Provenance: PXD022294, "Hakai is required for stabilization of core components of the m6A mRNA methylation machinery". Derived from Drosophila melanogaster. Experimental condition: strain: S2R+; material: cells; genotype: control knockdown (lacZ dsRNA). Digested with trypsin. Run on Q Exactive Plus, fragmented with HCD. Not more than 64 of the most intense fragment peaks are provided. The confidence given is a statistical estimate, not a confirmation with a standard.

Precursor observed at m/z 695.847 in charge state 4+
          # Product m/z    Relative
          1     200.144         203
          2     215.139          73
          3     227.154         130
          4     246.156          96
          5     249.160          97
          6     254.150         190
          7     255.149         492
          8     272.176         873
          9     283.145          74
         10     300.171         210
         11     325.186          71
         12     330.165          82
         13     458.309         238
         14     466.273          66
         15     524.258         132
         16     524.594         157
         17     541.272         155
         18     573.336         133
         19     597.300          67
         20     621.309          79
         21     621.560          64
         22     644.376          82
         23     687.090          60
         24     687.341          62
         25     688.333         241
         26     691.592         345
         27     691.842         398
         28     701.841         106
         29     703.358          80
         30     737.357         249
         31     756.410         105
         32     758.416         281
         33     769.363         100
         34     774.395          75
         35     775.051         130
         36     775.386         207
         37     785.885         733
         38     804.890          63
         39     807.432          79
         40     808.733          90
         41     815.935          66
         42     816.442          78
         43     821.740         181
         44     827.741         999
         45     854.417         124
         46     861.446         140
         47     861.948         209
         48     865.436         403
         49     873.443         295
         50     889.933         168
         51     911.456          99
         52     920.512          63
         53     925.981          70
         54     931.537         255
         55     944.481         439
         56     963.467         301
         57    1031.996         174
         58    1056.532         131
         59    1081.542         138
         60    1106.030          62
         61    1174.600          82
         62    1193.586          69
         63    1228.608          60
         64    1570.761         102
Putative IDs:
* WLGTLFHFAHPASSFHADNADAVLR (confidence 0.99)
Elemental formula: C129H182N36O34
Theoretical neutral mass: 2779.3619 Da
Intensity explained: 68%
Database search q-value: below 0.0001
Protein: Pyridoxal-dependent decarboxylase domain-containing protein 1 (Dmel\CG1486, Q9VRG8)
Protein positions: 160-184
Neutral mass: 2779.359 Da
Order not fixed by the main ion series: L5-F6, A22-R25
Ion assignments:
458.309,y_4
573.336,y_5
644.376,y_6
758.416,y_7
873.443,y_8
944.481,y_9
1081.542,y_10
541.272,y_10^2
1228.608,y_11
701.841,y_13^2
737.357,y_14^2
1570.761,y_15
785.885,y_15^2
524.258,y_15^3
854.417,y_16^2
889.933,y_17^2
963.467,y_18^2
1031.996,y_19^2
688.333,y_19^3
775.051,y_21^3
808.733,y_22^3
827.741,y_23^3
865.436,y_24^3
300.171,b_2
272.176,a_2
691.592,precursor-17^4
215.139,TL internal
524.594,y_15^3 M+1
691.842,precursor-17^4 M+1
775.386,y_21^3 M+1